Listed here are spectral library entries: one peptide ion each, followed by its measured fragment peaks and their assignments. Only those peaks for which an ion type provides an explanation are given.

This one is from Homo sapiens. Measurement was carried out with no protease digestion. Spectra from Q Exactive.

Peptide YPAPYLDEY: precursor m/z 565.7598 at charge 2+
136.076	98 imm Y
182.081	100 y1
217.082	9 internal DE-CO
229.118	9 internal LD
233.128	25 a2
245.077	21 internal DE
261.123	49 b2
293.113	42 y2-H2O
332.160	22 b3
374.207	26 internal PYL
401.219	10 a4
429.213	20 b4
489.235	57 internal PYLD
542.297	17 internal PAPYL
592.276	43 b5
618.277	14 internal PYLDE
677.368	19 a6
705.361	16 b6
820.387	49 b7
921.439	16 a8
949.425	12 b8
Confidence in the match: highly likely
Also possible: PYAPYLDEY [less likely]

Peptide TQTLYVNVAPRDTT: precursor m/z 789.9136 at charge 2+
136.075	13 imm Y
230.113	25 b2
313.149	18 b3-H2O
331.161	18 b3
416.247	8 a4
426.234	19 b4-H2O
444.248	8 b4
589.295	47 y5
660.330	35 y6
759.403	14 y7
873.445	75 y8
972.515	89 y9
1135.567	100 y10
1248.654	22 y11
1349.707	74 y12
Confidence in the match: almost certain

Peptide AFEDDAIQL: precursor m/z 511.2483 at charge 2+
132.102	68 y1
191.118	73 a2
219.113	31 b2
242.150	100 y2-H2O
243.134	82 y2-NH3
260.161	27 y2
300.154	11 internal DAI
302.098	29 internal DDA
342.093	17 internal EDD-H2O
360.103	19 internal EDD
392.144	32 internal FED
415.184	9 internal DDAI
431.141	37 internal EDDA
463.184	12 b4
507.172	23 internal FEDD
560.198	29 b5-H2O
578.210	36 b5
621.256	21 a6
631.233	24 b6-H2O
649.246	86 b6
Confidence in the match: almost certain